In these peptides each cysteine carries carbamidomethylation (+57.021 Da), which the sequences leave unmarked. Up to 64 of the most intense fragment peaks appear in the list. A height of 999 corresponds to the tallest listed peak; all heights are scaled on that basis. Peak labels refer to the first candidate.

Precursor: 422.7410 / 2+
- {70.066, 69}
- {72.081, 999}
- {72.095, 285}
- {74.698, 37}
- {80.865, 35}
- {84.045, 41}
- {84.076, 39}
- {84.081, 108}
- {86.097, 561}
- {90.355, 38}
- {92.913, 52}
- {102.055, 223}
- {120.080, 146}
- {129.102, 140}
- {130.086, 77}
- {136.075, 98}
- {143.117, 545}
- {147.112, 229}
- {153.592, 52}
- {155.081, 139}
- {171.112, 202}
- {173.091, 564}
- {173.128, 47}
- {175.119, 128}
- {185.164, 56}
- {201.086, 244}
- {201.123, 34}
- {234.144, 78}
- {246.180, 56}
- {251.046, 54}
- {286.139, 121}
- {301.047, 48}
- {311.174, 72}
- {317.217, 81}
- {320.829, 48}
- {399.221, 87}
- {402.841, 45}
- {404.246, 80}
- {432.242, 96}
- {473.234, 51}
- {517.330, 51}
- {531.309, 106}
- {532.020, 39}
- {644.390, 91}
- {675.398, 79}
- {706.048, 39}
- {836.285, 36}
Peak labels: 147.11 = y1, 246.18 = y2, 317.22 = y3, 432.24 = y4, 531.31 = y5, 644.39 = y6, 201.09 = b2, 129.10 = y1-H2O, 130.09 = y1-NH3, 173.09 = a2, 143.12 = internal-AV-CO, 171.11 = internal-AV, 286.14 = internal-VDA, 399.22 = internal-IVDA, 72.08 = imm(V), 84.05 = imm(E-H2O), 84.08 = imm(K-NH3), 86.10 = imm(L/I), 102.06 = imm(E)
Leading candidate: AEIVDAVK [99%]
Calculated monoisotopic mass: 843.4702 Da
Precursor mass error: -3.2 ppm
Matched intensity: 70%
Protein: Isoprenyl transferase (ispU, A0A0K2GA60)
Location: 158-165

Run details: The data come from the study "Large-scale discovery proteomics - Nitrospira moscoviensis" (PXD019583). This one is from Nitrospira moscoviensis. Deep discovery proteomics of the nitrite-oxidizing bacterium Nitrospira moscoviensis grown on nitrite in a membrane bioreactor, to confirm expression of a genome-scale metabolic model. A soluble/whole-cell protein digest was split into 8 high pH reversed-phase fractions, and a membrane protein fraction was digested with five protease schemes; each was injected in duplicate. The sample: run type: fraction series; strain: M-1; genome: NZ_CP011801.1; material: cells; medium: NOB mineral salts medium with nitrite; setting: membrane bioreactor, steady state; extract: soluble protein fraction, high pH reversed-phase fractionated; fraction: high pH fraction 8. The proteins were cleaved with trypsin. For these measurements the instrument was Q Exactive.